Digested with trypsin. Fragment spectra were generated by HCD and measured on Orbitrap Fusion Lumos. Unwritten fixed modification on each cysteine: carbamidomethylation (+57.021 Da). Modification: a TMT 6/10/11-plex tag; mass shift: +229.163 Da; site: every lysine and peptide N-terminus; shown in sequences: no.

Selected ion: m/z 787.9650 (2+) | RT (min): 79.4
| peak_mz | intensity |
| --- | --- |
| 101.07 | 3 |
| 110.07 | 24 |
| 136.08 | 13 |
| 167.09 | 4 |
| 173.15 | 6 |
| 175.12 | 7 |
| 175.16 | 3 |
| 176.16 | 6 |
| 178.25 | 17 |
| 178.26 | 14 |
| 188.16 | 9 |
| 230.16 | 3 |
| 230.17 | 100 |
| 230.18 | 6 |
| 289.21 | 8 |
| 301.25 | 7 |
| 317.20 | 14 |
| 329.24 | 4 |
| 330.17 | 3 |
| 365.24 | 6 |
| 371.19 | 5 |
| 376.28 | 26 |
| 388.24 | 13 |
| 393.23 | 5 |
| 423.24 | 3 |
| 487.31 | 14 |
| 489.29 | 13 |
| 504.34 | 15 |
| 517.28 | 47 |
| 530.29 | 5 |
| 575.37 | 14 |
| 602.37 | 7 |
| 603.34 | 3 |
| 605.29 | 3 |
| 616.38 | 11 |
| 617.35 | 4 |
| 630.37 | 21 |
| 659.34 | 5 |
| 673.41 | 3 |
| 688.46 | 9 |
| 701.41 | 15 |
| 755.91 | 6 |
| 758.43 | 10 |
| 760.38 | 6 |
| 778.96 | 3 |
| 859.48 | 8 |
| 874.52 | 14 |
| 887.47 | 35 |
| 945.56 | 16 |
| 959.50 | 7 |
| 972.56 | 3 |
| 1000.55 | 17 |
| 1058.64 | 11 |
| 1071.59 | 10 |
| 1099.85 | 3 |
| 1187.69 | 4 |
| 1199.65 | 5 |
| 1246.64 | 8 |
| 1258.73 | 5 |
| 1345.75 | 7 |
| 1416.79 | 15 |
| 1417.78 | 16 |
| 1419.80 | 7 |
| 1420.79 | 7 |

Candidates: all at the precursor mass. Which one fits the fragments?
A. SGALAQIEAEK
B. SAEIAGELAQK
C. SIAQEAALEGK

The peptide is SAEIAGELAQK (B). Ion matches (b and y): 4 for A, 19 for B and 5 for C.

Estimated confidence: 0.99
Identified fragments:
m/z 101.07: imm. Q
m/z 230.17: whole tag
m/z 289.21: a1
m/z 317.20: b1
m/z 371.19: internal-EIAG
m/z 376.28: y1
m/z 388.24: b2
m/z 487.31: y2-NH3
m/z 489.29: a3
m/z 504.34: y2
m/z 517.28: b3
m/z 575.37: y3
m/z 602.37: a4
m/z 630.37: b4
m/z 673.41: a5
m/z 688.46: y4
m/z 701.41: b5
m/z 758.43: b6
m/z 778.96: prec-H2O²⁺
m/z 859.48: a7
m/z 874.52: y6
m/z 887.47: b7
m/z 945.56: y7
m/z 972.56: a8
m/z 1000.55: b8
m/z 1058.64: y8
m/z 1071.59: b9
m/z 1187.69: y9
m/z 1199.65: b10
m/z 1258.73: y10